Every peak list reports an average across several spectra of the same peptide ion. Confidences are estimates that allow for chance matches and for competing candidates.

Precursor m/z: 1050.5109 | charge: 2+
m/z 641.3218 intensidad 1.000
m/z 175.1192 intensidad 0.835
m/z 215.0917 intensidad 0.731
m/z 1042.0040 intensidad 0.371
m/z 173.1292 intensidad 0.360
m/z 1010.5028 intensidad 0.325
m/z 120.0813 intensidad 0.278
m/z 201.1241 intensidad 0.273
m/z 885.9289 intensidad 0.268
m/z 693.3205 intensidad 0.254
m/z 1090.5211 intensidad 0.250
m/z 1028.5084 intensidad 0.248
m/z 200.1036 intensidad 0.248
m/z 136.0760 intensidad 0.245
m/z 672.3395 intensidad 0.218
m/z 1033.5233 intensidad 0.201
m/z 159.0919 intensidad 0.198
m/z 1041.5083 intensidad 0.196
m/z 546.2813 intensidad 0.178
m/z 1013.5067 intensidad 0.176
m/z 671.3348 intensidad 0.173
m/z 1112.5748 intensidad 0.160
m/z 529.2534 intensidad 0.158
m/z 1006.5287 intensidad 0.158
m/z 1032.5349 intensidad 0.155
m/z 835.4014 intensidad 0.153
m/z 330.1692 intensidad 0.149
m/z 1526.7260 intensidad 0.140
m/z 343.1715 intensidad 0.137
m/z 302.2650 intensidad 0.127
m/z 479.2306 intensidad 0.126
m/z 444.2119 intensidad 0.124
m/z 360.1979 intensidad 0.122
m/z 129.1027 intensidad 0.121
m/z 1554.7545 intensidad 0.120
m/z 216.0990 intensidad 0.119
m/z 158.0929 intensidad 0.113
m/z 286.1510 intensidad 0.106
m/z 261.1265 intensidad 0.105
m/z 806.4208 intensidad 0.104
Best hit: SIENLFDRDYTTVWGQR
Match confidence: very high
Could also be: none in contention
PTMs: none; Theoretical neutral mass: 2099.0072 Da; Matched intensity: 62%; Bonds covered: 8 of 16; Residues the ladder does not order: S1-I2, L5-D7, R8-D9, Y10-V13, G15-Q16
Annotation:
F immonium	120.0813
Y immonium	136.0760
y1-NH3	158.0929
W immonium	159.0919
a2	173.1292
y1	175.1192
b2	201.1241
y2-NH3	286.1510
b3	330.1692
y3-NH3	343.1715
y3	360.1979
b4	444.2119
y4-NH3	529.2534
y4	546.2813
y10++	641.3218
y14++	885.9289
y8	1010.5028
p-H2O++	1041.5083
p-NH3++	1042.0040
b9	1090.5211
y12-NH3	1526.7260
b13	1554.7545

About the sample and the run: Organism of origin: Escherichia coli. The spectra were recorded with HCD fragmentation.